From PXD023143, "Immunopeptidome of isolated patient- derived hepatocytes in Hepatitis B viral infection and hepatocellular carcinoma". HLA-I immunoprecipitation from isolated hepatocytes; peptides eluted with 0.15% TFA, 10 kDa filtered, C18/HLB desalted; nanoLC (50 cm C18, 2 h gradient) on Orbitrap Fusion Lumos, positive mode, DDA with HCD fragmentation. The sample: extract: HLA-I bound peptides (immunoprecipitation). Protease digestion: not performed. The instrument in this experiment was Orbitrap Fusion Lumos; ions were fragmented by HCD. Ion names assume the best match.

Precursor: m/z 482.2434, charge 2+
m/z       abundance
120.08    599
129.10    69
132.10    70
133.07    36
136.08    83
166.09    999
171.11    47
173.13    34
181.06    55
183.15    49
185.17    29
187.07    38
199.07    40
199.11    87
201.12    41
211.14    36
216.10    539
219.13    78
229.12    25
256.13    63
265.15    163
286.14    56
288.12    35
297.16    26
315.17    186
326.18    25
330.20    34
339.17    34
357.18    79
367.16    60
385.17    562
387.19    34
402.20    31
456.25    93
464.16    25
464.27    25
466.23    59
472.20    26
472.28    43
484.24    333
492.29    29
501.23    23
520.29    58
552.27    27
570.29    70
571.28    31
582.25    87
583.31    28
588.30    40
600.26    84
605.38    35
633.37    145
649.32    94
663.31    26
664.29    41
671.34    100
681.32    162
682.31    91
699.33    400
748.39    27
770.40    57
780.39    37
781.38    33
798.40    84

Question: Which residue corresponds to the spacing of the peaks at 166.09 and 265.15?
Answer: They sit 99.06 apart, and that matches valine (V) (residue mass 99.07).

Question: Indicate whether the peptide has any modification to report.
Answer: No modifications to list.

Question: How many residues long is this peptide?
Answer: 9 residues long.

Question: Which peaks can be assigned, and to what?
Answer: y1 +F (166.09), y2 +V (265.15), y6 (649.32), y7 +V (748.39), b2 +SQ (216.10), b3 +V (315.17), b6 +PTG (570.29), b7 +E (699.33), b8 +V (798.40), b2-NH3 (199.07), b3-H2O (297.16), b7-H2O (681.32), b8-H2O (780.39), a7 (671.34), a8 (770.40), int(PT-CO) (171.11), int(GE) (187.07), int(PT) (199.11), int(EV-CO) (201.12), int(EV) (229.12), int(PTG) (256.13), int(GEV) (286.14), int(TGE) (288.12), int(PTGE) (385.17), int(TGEV) (387.19), int(PTGEV) (484.24), imm. F (120.08)

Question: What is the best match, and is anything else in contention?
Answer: SQVPTGEVF (98%)

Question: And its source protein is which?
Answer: Complement factor H-related protein 1 (CFHR1, Q03591), residues 43 to 51 (other genes whose proteins hold it: 2).

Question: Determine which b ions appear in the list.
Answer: b2, b3, b6, b7 and b8.

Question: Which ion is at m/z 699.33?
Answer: The signal at m/z 699.33 corresponds to b7, namely the first 7 residues (SQVPTGE), charge 1+.

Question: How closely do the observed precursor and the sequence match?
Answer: The expected m/z is 482.2427, making the error +1.4 ppm.